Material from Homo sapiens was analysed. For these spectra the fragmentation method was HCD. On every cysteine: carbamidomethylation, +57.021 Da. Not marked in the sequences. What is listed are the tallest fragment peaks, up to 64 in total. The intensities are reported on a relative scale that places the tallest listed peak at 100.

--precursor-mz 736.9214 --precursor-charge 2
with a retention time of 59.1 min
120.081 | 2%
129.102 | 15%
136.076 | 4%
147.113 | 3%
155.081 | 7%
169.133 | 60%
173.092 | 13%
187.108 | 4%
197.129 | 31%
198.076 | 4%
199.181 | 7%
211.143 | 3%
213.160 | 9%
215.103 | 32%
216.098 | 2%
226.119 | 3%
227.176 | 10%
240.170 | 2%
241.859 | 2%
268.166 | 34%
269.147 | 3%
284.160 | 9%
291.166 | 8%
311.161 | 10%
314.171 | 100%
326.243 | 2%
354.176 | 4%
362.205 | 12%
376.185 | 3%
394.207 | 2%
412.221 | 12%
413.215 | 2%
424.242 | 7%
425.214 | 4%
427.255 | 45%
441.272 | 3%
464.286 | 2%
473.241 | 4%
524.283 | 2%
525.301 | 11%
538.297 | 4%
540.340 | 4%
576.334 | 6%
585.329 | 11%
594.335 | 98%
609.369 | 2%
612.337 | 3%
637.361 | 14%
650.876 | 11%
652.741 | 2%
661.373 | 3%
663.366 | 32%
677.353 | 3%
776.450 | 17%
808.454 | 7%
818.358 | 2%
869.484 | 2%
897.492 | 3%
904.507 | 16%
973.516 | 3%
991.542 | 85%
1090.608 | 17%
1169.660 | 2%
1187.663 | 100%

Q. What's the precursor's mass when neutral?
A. First m/z − 1.00728, then × 2: 1471.828 Da.

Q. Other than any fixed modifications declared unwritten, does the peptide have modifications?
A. No reportable modification.

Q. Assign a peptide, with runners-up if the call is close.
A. ATIPVSQISTIAGSK 99%

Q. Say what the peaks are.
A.
| m/z | ion |
|---|---|
| 129.102 | y(1)-H2O |
| 147.113 | y(1) |
| 155.081 | b(2)-H2O |
| 169.133 | internal-PV-CO |
| 173.092 | b(2) |
| 187.108 | internal-VS |
| 197.129 | internal-PV |
| 211.143 | internal-IP |
| 216.098 | internal-SQ |
| 268.166 | b(3)-H2O |
| 284.160 | internal-PVS |
| 291.166 | y(3) |
| 362.205 | y(4) |
| 412.221 | internal-PVSQ |
| 464.286 | b(5)-H2O |
| 525.301 | internal-PVSQI |
| 576.334 | y(6) |
| 585.329 | y(12)-H2O^2 |
| 594.335 | y(12)^2 |
| 612.337 | internal-PVSQIS |
| 650.876 | y(13)^2 |
| 663.366 | y(7) |
| 776.450 | y(8) |
| 904.507 | y(9) |
| 991.542 | y(10) |
| 1090.608 | y(11) |
| 1169.660 | y(12)-H2O |
| 1187.663 | y(12) |